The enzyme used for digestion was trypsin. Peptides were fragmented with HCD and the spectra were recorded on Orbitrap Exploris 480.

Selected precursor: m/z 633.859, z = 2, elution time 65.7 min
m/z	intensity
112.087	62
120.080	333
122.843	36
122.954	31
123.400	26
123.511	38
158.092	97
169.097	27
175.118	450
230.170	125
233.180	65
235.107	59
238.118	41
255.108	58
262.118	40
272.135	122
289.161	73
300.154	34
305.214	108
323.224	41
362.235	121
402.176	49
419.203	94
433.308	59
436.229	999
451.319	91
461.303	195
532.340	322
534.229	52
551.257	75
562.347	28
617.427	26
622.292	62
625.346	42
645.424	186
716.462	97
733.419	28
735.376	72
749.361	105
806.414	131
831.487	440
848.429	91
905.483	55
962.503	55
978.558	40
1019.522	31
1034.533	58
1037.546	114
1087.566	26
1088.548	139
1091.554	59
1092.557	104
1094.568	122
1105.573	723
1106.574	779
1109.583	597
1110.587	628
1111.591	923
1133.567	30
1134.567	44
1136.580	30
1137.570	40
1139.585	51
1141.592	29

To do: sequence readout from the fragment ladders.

Charge 2+ and m/z 633.859 put the neutral mass of the precursor at 1265.703 Da.

y ladder (C-terminus first), start = water + proton (19.018):
y1 175.118: +156.100 = R
y2 289.161: +114.043 = N
y3 436.229: +147.068 = F
y4 551.257: +115.028 = D
y5 622.292: +71.035 = A
y6 735.376: +113.084 = L/I
y7 806.414: +71.038 = A
y8 905.483: +99.069 = V
How far from the last y ion to MH+? 361.23 = G with the terminal +304.21

b series, N-terminal end first, starting from the mass of a proton (1.007):
b1 362.235: +361.228 = G with the terminal +304.21
b2 461.303: +99.068 = V
b3 532.340: +71.037 = A
b4 645.424: +113.084 = L/I
b5 716.462: +71.038 = A
b6 831.487: +115.025 = D
b7 978.558: +147.071 = F
Whole peptide (MH+, less water) minus the last b ion: 270.14 = maybe N + R; order not shown

Record: peptide (+304.21)-GVALADFNR, matched; mass 1265.705 Da, calculated. The masses do not tell L from I, so that choice is not read from the ladders.

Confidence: 0.99
Peak annotations: 175.12 (y1), 289.16 (y2), 436.23 (y3), 551.26 (y4), 622.29 (y5), 735.38 (y6), 806.41 (y7), 905.48 (y8), 362.24 (b1), 461.30 (b2), 532.34 (b3), 645.42 (b4), 716.46 (b5), 831.49 (b6), 978.56 (b7), 158.09 (y1-NH3), 272.14 (y2-NH3), 419.20 (y3-NH3), 534.23 (y4-NH3), 433.31 (a2), 617.43 (a4), 625.35 (prec-NH3(2+)), 262.12 (int FN), 300.15 (int LAD), 112.09 (immonium R-NH3), 120.08 (immonium F), 305.21 (tag ion)